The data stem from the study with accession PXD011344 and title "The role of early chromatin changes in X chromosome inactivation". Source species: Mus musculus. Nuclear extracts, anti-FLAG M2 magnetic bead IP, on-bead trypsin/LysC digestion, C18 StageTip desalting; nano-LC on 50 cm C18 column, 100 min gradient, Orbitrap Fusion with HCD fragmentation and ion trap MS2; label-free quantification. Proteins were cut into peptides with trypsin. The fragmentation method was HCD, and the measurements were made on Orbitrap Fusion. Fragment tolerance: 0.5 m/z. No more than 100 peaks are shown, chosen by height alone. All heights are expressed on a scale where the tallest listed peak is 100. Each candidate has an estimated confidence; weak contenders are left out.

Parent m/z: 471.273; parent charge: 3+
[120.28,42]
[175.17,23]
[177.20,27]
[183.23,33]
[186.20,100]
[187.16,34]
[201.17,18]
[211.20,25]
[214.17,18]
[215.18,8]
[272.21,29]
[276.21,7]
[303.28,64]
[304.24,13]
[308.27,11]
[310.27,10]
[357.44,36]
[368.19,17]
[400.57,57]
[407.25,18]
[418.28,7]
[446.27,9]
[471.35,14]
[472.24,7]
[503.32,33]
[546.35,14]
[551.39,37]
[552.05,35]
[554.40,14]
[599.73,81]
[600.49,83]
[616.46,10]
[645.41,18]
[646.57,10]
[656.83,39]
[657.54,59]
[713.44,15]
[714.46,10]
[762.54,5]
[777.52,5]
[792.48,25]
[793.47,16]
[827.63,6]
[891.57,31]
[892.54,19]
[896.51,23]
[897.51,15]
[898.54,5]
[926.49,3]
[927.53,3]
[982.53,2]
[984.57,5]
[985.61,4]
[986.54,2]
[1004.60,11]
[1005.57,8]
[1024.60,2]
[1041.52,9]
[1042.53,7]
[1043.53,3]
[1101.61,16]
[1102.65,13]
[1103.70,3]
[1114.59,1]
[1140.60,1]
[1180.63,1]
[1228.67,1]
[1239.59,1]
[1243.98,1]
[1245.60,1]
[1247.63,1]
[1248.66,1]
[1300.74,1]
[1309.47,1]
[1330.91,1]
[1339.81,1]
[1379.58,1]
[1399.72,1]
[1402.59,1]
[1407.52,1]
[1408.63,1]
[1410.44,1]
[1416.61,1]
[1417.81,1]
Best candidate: NVPPIVFVQDKR
Assignment confidence: 0.99
Modifications: none; Elemental formula: C65H106N18O17; Calculated mass: 1410.7983 Da; Explained intensity: 48%; Bond coverage: 10 of 11; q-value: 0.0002; Source protein: Putative ribosome-binding factor A, mitochondrial (Rbfa, Q6P3B9); Protein's organism: Mus musculus; Precursor neutral mass: 1410.797 Da; Order taken from the database: N1-V2
Ions assigned: 120.28: immonium F; 175.17: y_1; 186.20: a_2; 214.17: b_2; 303.28: y_2; 368.19: y_9+++; 400.57: y_10+++; 418.28: y_3; 446.27: y_7++; 546.35: y_4; 551.39: y_9++; 599.73: y_10++; 645.41: y_5; 646.57: y_5 M+1; 792.48: y_6; 793.47: y_6 M+1; 891.57: y_7; 892.54: y_7 M+1; 1004.60: y_8; 1005.57: y_8 M+1; 1101.61: y_9; 1102.65: y_9 M+1